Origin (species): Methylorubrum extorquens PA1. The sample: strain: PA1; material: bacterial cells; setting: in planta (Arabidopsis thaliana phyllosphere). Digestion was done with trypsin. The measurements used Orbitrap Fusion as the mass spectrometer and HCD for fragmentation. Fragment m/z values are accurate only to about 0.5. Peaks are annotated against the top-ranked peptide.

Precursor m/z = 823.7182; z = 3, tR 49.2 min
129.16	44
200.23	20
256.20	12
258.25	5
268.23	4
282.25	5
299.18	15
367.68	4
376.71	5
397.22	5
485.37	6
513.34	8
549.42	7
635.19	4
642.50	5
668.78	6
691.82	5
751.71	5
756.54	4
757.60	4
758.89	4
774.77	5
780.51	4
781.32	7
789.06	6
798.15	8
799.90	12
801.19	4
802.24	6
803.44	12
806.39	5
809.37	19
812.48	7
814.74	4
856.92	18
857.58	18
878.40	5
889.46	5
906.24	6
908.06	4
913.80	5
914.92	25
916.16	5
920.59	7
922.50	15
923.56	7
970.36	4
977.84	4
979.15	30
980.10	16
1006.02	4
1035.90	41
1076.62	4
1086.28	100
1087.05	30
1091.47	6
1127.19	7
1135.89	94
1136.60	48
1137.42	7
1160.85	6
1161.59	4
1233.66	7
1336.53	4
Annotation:
200.23 → b2
282.25 → b3-NH3
299.18 → b3
397.22 → y6^2+
513.34 → b5
549.42 → y4
642.50 → b6
668.78 → y11^2+
856.92 → y14^2+
922.50 → y7
923.56 → y7 isotope
979.15 → y16^2+
1035.90 → y17^2+
1086.28 → y18^2+
1135.89 → y19^2+
1336.53 → y11
Interpretation: AKVTIEDGYRPSDDEPFMNER (confidence 99%)
Formula: C105H161N29O38S | Calculated monoisotopic mass: 2468.1278 Da | Error: +2.0 ppm | Explained intensity: 47% | Cleavages seen: 10 of 20 | Protein match: RNA polymerase-binding transcription factor DksA (dksA, A0A1S1P8R3) | Order taken from the database: A1-K2, G8-R10, P11-D14, P16-F17, M18-R21